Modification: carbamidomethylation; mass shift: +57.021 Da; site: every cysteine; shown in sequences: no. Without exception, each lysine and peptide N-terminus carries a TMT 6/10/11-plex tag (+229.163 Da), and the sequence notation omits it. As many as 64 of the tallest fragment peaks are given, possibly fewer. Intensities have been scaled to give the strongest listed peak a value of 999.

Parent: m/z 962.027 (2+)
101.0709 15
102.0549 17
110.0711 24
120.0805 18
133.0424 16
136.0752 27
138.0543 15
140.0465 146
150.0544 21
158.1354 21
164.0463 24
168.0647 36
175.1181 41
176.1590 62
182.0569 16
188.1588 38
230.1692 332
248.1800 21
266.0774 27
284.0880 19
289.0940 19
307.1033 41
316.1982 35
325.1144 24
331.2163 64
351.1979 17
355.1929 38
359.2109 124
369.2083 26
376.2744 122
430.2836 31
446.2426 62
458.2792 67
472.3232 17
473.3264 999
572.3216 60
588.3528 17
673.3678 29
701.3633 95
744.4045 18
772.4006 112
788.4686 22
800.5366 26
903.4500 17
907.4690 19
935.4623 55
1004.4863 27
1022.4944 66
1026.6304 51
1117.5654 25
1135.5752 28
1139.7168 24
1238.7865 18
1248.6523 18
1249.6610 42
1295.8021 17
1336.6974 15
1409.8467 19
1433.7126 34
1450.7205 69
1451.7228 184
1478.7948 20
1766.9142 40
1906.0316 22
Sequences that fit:
#1 EVNEAYSILSDPK, 0.99
Modifications: only the fixed ones; Monoisotopic mass: 1922.0403 Da; Share of listed intensity explained: 64%; Bond coverage: 12 of 12; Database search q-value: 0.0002; From protein: J domain-containing protein (NEMVEDRAFT_v1g58482, A7SFH5); Residues: 57-69
Assigned peaks: 473.3264 = y2, 230.1692 = intact tag, 359.2109 = b1, 376.2744 = y1, 772.4006 = b5, 701.3633 = b4, 1450.7205 = b11, 458.2792 = b2, 1022.4944 = b7, 331.2163 = a1, 572.3216 = b3, 935.4623 = b6, 430.2836 = a2, 673.3678 = a4, 1135.5752 = b8, 136.0752 = imm Y, 1004.4863 = b7-H2O, 1117.5654 = b8-H2O, 788.4686 = y5, 907.4690 = a6, 744.4045 = a5, 1248.6523 = b9, 588.3528 = y3, 102.0549 = imm E

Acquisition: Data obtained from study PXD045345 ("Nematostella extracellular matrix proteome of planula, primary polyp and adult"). Material from Nematostella vectensis was analysed. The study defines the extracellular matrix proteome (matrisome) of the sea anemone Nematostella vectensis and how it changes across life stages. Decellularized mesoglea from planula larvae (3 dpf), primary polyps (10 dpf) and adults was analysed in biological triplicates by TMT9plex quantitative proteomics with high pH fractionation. The sample: material: decellularized mesoglea (extracellular matrix). Digestion was done with trypsin. Which instrument? Q Exactive.